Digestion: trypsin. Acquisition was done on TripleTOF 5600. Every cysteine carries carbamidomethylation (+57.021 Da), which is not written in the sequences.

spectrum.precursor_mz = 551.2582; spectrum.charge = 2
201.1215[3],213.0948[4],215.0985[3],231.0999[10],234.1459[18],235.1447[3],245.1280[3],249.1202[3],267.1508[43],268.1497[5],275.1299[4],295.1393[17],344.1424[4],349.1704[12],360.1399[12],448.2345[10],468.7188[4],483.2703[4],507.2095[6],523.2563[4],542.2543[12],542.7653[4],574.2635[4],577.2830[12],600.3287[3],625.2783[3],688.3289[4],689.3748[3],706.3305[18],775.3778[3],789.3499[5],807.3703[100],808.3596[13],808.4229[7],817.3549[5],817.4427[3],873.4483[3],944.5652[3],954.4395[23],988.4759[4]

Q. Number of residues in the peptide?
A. Number of residues: 9.

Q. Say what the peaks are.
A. 234.1459 is y2, 267.1508 is a2, 295.1393 is b2, 344.1424 is int EVD, 349.1704 is y3, 360.1399 is int TEE, 448.2345 is y4, 468.7188 is y8-18(2+), 507.2095 is int FTEE, 542.2543 is prec-18(2+), 577.2830 is y5, 706.3305 is y6, 789.3499 is y7-18, 807.3703 is y7, 954.4395 is y8

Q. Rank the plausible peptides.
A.
1. FFTEEVDSK | secure, 99%

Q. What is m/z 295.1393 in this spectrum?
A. The annotation at m/z 295.1393 is b2, which stands for the first 2 residues (FF), charge 1+.

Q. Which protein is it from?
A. Complex I assembly factor ACAD9, mitochondrial (acad9, A0A8C7VCN3), residues 84 to 92; number of other genes with the same peptide: 1.

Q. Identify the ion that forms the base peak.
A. The ion observed at m/z 807.3703 is y7. It represents the last 7 residues (TEEVDSK), charge 1+.